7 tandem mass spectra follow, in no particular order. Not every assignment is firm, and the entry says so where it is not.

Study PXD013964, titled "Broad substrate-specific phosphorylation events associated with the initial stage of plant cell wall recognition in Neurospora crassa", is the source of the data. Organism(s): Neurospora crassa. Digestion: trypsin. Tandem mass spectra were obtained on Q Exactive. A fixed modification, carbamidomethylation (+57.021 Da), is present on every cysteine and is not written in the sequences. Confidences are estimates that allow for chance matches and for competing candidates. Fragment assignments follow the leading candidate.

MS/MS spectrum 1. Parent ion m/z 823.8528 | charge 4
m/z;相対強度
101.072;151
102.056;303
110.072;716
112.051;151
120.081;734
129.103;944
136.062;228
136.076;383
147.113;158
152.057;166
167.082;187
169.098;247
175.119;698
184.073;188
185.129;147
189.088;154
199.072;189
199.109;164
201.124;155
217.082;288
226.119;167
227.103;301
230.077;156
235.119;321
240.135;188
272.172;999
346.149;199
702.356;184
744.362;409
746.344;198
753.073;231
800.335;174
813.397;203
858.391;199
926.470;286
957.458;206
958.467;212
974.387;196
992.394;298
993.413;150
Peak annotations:
* 175.119 = y1
* 272.172 = y2
* 800.335 = y6
* 235.119 = b2
* 992.394 = b9
* 702.356 = y6-H3PO4
* 346.149 = b3-H2O
* 974.387 = b9-H2O
* 102.056 = immonium E
* 110.072 = immonium H
* 136.076 = immonium Y
Candidates:
1) HPEEPDASEVNDAVMDEIHYGGVPYST(ph)PR as its M+1 isotope 0.35
2) HPEEPDASEVNDAVMDEIHYGGVPYS(ph)TPR as its M+1 isotope 0.15
3) HPEEPDASEVNDAVMDEIHYGGVPY(ph)STPR as its M+1 isotope 0.05
Localization is not certain.

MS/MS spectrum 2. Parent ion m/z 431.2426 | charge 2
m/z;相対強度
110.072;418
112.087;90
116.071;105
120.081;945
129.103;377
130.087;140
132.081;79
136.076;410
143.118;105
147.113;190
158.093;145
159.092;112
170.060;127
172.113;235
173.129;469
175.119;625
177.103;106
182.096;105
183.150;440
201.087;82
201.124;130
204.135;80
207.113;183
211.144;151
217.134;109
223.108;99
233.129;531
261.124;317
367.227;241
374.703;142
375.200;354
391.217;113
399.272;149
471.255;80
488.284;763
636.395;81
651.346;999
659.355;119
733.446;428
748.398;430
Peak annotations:
* 175.119 = y1
* 375.200 = y3
* 488.284 = y4
* 651.346 = y5
* 748.398 = y6
* 374.703 = y6^2+
* 211.144 = b2
* 158.093 = y1-NH3
* 471.255 = y4-NH3
* 183.150 = a2
* 201.087 = int(GE(me))
* 233.129 = int(PY-CO)
* 261.124 = int(PY)
* 112.087 = immonium R-NH3
* 136.076 = immonium Y
Candidates:
1) IPYLGE(me)R 0.90

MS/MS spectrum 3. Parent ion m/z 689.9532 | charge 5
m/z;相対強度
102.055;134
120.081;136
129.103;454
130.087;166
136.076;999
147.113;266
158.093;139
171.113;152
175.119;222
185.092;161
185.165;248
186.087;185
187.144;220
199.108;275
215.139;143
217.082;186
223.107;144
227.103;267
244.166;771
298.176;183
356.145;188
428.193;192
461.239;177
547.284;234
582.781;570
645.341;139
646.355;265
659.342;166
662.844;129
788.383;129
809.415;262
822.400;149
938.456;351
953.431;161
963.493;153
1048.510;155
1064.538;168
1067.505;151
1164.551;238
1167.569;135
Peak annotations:
* 147.113 = y1
* 662.844 = y11^2+
* 199.108 = b2
* 298.176 = b3
* 461.239 = b4
* 659.342 = b6
* 822.400 = b7
* 129.103 = y1-H2O
* 130.087 = y1-NH3
* 171.113 = a2
* 102.055 = immonium E
* 136.076 = immonium Y
Candidates:
1) TPVYPTYTPPVRPAVTESYDTYEAEKNKVK as its M+2 isotope 0.40
2) TPVYPTYTPPVRPAVTESYDTYEAEKN(deam)KVK as its M+1 isotope 0.20
The extra dalton could be deamidation or an isotope peak.

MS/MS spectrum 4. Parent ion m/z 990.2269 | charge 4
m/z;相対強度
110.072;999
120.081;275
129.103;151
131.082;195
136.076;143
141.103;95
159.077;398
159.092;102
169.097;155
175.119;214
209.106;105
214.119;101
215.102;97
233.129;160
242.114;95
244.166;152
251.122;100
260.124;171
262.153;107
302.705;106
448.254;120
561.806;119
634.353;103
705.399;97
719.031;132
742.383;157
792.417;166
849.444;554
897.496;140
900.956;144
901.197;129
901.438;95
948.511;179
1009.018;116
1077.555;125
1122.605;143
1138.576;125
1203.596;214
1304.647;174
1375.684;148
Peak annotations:
* 175.119 = y1
* 262.153 = y2
* 448.254 = y4
* 634.353 = y6
* 705.399 = y7
* 792.417 = y8
* 849.444 = y9
* 948.511 = y10
* 1077.555 = y11
* 159.077 = b2
* 260.124 = b3
* 1138.576 = b22^2+
* 1203.596 = y13-H3PO4
* 1304.647 = y14-H3PO4
* 1375.684 = y15-H3PO4
* 242.114 = b3-H2O
* 131.082 = a2
* 110.072 = immonium H
* 136.076 = immonium Y
Candidates:
1) SATPYGQNHAGSAIPRPVLETQHAATGS(ph)EVGSASVSVSR as its M+1 isotope 0.80
2) SATPYGQNHAGSAIPRPVLETQHAAT(ph)GSEVGSASVSVSR as its M+1 isotope 0.10
Localization is not certain.

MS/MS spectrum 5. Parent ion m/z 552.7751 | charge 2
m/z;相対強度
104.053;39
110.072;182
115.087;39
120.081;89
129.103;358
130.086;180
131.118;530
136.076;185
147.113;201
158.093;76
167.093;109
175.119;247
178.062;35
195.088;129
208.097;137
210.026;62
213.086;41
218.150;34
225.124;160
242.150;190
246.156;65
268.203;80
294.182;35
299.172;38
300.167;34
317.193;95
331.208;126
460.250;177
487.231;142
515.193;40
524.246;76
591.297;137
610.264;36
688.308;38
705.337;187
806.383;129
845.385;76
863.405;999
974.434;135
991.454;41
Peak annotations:
* 175.119 = y1
* 246.156 = y2
* 317.193 = y3
* 460.250 = y4
* 591.297 = y5
* 705.337 = y6
* 806.383 = y7
* 863.405 = y8
* 991.454 = y9
* 242.150 = b2
* 299.172 = b3
* 158.093 = y1-NH3
* 300.167 = y3-NH3
* 688.308 = y6-NH3
* 974.434 = y9-NH3
* 487.231 = y9-H2O^2+
* 225.124 = b2-NH3
* 104.053 = immonium M
Candidates:
1) LQGTNME(me)AAR 0.90

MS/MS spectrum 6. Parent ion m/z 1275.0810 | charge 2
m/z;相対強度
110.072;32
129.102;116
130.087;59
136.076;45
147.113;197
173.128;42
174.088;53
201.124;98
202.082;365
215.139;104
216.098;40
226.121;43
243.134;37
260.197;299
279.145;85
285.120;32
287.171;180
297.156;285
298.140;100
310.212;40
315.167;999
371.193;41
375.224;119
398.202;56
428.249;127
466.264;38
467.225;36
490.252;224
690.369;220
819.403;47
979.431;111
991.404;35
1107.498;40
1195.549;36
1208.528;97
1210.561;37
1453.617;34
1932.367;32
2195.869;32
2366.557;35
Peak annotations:
* 147.113 = y1
* 260.197 = y2
* 375.224 = y3
* 490.252 = y4
* 690.369 = y6
* 819.403 = y7
* 979.431 = y8
* 1107.498 = y9
* 1208.528 = y10
* 1453.617 = y12
* 202.082 = b2
* 315.167 = b3
* 428.249 = b4
* 129.102 = y1-H2O
* 130.087 = y1-NH3
* 297.156 = b3-H2O
* 298.140 = b3-NH3
* 174.088 = a2
* 287.171 = a3
* 173.128 = int(SL-CO)
* 201.124 = int(SL)
* 215.139 = int(LT)
* 216.098 = int(TN)
* 136.076 = immonium Y
Candidates:
1) NSLLTSTNYTNMTQCESIDDLK as its M+1 isotope 0.70
2) NSLLTSTN(deam)YTNMTQCESIDDLK 0.20
The extra dalton could be deamidation or an isotope peak.

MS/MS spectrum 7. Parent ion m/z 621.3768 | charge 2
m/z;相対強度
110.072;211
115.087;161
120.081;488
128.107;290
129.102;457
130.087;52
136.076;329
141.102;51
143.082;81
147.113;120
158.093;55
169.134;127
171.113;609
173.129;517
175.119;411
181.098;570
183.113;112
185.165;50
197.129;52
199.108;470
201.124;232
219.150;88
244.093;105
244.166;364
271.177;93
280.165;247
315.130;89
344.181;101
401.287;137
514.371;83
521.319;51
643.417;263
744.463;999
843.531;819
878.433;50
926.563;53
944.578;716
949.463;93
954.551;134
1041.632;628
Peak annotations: nothing assigned
Candidates: unknown